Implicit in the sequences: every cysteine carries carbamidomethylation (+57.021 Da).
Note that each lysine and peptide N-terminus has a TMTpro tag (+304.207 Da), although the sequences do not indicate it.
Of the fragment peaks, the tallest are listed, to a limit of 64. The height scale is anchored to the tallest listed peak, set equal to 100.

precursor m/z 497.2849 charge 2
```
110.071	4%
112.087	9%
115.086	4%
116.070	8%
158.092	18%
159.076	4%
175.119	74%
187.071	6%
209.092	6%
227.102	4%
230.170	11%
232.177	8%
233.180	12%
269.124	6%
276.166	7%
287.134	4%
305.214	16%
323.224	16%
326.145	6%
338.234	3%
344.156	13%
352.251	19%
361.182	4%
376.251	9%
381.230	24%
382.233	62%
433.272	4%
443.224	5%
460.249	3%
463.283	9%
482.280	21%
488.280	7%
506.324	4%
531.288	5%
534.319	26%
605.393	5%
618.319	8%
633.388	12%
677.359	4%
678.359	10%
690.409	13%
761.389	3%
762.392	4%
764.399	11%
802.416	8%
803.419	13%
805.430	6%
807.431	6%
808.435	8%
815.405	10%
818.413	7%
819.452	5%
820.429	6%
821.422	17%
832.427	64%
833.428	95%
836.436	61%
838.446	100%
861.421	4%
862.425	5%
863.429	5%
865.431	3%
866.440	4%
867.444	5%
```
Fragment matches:
- y1 +R, 175.12
- y3 +GE, 361.18
- y4 +V, 460.25
- y5 +A, 531.29
- y6 +S, 618.32
- b1 +A, 376.25
- b2 +S, 463.28
- b3 +A, 534.32
- b4 +V, 633.39
- b5 +G, 690.41
- b6 +E, 819.45
- y1-NH3, 158.09
- y2-NH3, 287.13
- y3-NH3, 344.16
- y4-NH3, 443.22
- a3, 506.32
- a4, 605.39
- precursor-H2O++, 488.28
- immonium R-NH3, 112.09
- cleaved tag, 305.21
Sequences that fit:
1. ASAVGER (99%)
PTMs: only the fixed ones; Molecular formula: C35[13C]7H73N11[15N]2O14; Monoisotopic mass: 992.5575 Da; Cleavages seen: 6 of 6; Protein: Beta-hexosaminidase subunit beta (HEXB, P07686); Order taken from the database: none

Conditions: The sample was taken from Homo sapiens. Enzyme: trypsin. For these measurements the instrument was Orbitrap Exploris 480 and fragmentation was done by HCD.